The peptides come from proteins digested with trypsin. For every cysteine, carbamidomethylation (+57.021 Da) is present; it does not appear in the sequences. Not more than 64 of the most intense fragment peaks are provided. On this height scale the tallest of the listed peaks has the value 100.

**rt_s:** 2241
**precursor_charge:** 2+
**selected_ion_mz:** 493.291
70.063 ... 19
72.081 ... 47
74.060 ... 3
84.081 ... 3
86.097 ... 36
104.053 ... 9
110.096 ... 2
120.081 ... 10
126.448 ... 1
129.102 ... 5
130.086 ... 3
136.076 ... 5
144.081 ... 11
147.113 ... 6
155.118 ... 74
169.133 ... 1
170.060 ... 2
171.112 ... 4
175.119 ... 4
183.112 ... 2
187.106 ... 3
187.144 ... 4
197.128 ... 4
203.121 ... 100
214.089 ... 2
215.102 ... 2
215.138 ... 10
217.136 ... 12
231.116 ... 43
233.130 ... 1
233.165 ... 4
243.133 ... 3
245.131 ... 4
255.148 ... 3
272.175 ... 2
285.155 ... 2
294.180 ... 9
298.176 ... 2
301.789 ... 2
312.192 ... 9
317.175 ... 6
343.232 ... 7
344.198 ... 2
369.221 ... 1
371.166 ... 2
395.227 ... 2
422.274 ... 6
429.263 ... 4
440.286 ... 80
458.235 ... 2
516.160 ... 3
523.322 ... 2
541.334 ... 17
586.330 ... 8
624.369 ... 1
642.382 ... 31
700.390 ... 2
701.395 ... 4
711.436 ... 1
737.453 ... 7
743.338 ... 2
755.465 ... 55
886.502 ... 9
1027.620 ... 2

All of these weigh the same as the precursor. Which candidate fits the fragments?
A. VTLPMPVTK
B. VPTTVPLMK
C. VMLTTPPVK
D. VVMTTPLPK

C.

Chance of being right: 99%
Fragment assignments: 70.063 imm(P), 72.081 imm(V), 74.060 imm(T), 84.081 imm(K-NH3), 86.097 imm(L/I), 104.053 imm(M), 129.102 y1-H2O, 130.086 y1-NH3, 147.113 y1, 169.133 PV-CO internal, 187.144 LT-CO internal, 197.128 PV internal, 203.121 a2, 215.138 LT internal, 217.136 ML-CO internal, 231.116 b2, 245.131 ML internal, 294.180 PPV internal, 343.232 y3, 344.198 b3, 395.227 TPPV internal, 422.274 y4-H2O, 440.286 y4, 523.322 y5-H2O, 541.334 y5, 624.369 y6-H2O, 642.382 y6, 737.453 y7-H2O, 755.465 y7, 886.502 y8